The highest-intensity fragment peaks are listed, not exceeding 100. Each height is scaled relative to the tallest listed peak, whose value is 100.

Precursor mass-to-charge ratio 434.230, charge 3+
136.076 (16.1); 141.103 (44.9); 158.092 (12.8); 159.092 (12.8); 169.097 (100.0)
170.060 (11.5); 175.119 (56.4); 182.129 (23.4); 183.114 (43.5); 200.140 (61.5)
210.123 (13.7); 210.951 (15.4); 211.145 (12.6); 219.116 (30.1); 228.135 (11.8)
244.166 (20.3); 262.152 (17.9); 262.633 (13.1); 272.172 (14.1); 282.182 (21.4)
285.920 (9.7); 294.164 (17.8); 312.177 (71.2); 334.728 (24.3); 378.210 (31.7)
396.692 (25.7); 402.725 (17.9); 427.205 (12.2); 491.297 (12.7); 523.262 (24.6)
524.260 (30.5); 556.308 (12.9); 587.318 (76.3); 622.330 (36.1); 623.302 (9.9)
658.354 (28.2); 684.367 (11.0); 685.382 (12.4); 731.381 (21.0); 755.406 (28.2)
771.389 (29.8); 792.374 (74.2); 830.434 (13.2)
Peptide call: QVPALPGNPDHR (confident)
PTMs: none
Molecular formula: C56H89N19O17
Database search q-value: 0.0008
Neutral mass: 1299.668 Da
Residues the ladder does not order: Q1-V2, P3-L5, P6-N8
Annotation: 792.374 -> y7, 312.177 -> y2, 200.140 -> a2, 175.119 -> y1, 378.210 -> b4-H2O, 524.260 -> y4, 396.692 -> y7 2+, 282.182 -> int. PAL, 210.123 -> b2-H2O, 262.633 -> y4 2+, 158.092 -> y1-NH3, 491.297 -> b5-H2O, 427.205 -> y3, 228.135 -> b2

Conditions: The sample is from Mus musculus. The enzyme used for digestion was trypsin. Fragmentation by HCD; spectra measured on Orbitrap Exploris 480.